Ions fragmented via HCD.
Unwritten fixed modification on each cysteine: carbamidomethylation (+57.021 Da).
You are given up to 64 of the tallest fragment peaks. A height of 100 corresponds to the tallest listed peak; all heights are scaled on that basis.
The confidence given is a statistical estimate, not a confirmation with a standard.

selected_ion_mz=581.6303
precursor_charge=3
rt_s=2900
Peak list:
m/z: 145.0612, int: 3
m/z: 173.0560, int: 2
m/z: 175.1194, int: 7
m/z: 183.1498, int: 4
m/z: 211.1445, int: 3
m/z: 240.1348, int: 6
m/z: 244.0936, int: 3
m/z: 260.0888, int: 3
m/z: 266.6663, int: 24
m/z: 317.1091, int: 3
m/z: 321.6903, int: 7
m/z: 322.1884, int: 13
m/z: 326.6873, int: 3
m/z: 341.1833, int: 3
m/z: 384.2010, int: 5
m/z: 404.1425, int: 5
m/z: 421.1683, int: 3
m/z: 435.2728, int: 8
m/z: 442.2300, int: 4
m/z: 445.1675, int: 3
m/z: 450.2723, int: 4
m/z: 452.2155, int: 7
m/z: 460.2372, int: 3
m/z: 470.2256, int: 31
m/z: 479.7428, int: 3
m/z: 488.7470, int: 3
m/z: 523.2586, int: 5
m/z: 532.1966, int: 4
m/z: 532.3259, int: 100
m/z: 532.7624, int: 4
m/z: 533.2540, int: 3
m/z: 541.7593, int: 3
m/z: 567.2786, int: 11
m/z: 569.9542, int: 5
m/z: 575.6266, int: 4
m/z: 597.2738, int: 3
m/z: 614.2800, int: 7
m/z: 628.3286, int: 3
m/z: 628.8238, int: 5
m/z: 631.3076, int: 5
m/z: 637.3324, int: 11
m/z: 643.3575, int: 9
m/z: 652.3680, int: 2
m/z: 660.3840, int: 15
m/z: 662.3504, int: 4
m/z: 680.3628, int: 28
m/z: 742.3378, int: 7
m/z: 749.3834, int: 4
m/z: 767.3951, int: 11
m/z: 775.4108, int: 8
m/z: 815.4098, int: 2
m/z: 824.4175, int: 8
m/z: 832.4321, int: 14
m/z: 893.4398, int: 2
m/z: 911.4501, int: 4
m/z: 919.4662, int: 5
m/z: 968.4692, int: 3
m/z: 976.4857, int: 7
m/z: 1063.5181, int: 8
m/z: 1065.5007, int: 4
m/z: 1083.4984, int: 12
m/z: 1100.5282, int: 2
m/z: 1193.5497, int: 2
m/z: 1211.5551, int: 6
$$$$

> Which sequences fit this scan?
[-17.0265]-QKTEPLSGSGDQPLFR, high

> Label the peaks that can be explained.
y4 (532.3259), b4 (470.2256), b6 (680.3628), y4++ (266.6663), y5 (660.3840), y7 (832.4321), y2 (322.1884), b11 (1083.4984), b5 (567.2786), b7 (767.3951), y12++ (637.3324), y5-NH3 (643.3575), y6 (775.4108), y10 (1063.5181), b8 (824.4175), y3 (435.2728), y1 (175.1194), b4-H2O (452.2155), y9 (976.4857), b12 (1211.5551), b2 (240.1348), b7++ (384.2010), y10-H2O++ (523.2586), y8 (919.4662), y12-NH3++ (628.8238), b6-H2O (662.3504), PL-CO internal (183.1498), b7-H2O (749.3834), b9 (911.4501), a4 (442.2300), parent-H2O+++ (575.6266), DQ internal (244.0936), GSGD internal (317.1091), SG internal (145.0612), b10 (968.4692), y12-H2O++ (628.3286), b3 (341.1833), y8++ (460.2372), y9++ (488.7470), SGD internal (260.0888), PL internal (211.1445), b12-H2O++ (597.2738), y9-H2O++ (479.7428), GD internal (173.0560), a6 (652.3680), y7-NH3 (815.4098), b12-H2O (1193.5497), b9-H2O (893.4398)